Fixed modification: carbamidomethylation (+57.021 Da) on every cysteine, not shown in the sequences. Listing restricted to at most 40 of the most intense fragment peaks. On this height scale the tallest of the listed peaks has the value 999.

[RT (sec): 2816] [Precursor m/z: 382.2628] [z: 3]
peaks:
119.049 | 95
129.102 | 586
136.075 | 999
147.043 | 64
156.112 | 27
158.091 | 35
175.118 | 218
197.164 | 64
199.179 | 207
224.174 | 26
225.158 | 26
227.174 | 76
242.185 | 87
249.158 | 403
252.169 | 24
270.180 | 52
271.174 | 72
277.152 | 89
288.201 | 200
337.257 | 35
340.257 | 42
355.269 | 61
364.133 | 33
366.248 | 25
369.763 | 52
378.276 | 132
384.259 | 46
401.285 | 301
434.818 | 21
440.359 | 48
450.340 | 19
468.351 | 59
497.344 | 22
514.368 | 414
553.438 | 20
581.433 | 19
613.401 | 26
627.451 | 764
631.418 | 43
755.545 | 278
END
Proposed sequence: YLIKLLLLR (0.99)
Modified residues: none | Elemental formula: C57H101N13O11 | Monoisotopic mass: 1143.7744 Da | Error: -6.8 ppm | Protein: Actin-related protein 2 (ACTR2, P61160) | Protein positions: 192-200
Fragment matches: 136.075: Imm-Y | 158.091: y1-NH3 | 175.118: y1 | 199.179: internal LI-CO | 227.174: internal LI | 242.185: internal IK | 249.158: a2 | 271.174: y2-NH3 | 277.152: b2 | 288.201: y2 | 340.257: internal LLL | 355.269: internal LIK | 369.763: y6-NH3++ | 378.276: y6++ | 384.259: y3-NH3 | 401.285: y3 | 434.818: y7++ | 468.351: internal LIKL | 497.344: y4-NH3 | 514.368: y4 | 613.401: b5-H2O | 627.451: y5 | 631.418: b5 | 755.545: y6

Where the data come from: Sample species: Homo sapiens. The enzyme used for digestion was trypsin. Fragmented using HCD.